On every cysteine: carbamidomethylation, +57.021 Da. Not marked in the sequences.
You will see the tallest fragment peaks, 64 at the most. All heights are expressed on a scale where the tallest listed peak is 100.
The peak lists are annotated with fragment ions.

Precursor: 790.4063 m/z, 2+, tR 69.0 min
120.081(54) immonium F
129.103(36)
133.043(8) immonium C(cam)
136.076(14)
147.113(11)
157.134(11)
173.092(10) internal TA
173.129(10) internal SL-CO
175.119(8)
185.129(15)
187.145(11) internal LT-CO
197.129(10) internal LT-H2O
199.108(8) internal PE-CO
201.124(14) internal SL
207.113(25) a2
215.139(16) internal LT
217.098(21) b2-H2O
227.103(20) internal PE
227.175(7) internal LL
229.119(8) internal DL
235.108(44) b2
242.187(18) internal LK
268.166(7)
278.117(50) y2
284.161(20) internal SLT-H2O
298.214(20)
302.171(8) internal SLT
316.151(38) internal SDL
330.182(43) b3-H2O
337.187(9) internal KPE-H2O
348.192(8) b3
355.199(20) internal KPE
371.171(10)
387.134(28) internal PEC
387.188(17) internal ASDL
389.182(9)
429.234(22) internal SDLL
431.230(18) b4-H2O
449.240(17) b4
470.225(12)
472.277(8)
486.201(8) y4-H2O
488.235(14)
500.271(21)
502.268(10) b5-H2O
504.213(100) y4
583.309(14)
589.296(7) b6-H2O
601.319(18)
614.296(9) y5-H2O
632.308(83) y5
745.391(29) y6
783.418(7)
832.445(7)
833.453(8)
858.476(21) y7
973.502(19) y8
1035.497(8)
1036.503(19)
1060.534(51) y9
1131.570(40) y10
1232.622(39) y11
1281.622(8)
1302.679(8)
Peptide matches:
* FSLTASDLLKPECV (0.99)
Modifications: only the fixed ones; Chemical formula: C70H114N16O23S; Calculated mass: 1578.7963 Da; Backbone bonds with an ion: 10 of 13; From protein: Lethal(2) giant larvae protein homolog 1-like isoform X1 (LOC116296285, A0A6P8I5D4); Location: 907-920; Precursor neutral mass: 1578.798 Da; Specificity: one end was not made by the enzyme

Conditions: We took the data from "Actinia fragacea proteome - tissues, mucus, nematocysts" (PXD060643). The sample derives from Actinia fragacea. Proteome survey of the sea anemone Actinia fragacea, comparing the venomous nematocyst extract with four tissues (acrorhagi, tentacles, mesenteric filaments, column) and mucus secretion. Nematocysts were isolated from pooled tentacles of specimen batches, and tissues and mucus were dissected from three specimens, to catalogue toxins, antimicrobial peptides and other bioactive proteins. The sample: extract: SDT buffer protein extract, trypsin digest. Protease: trypsin. Measured on Q Exactive HF (HCD).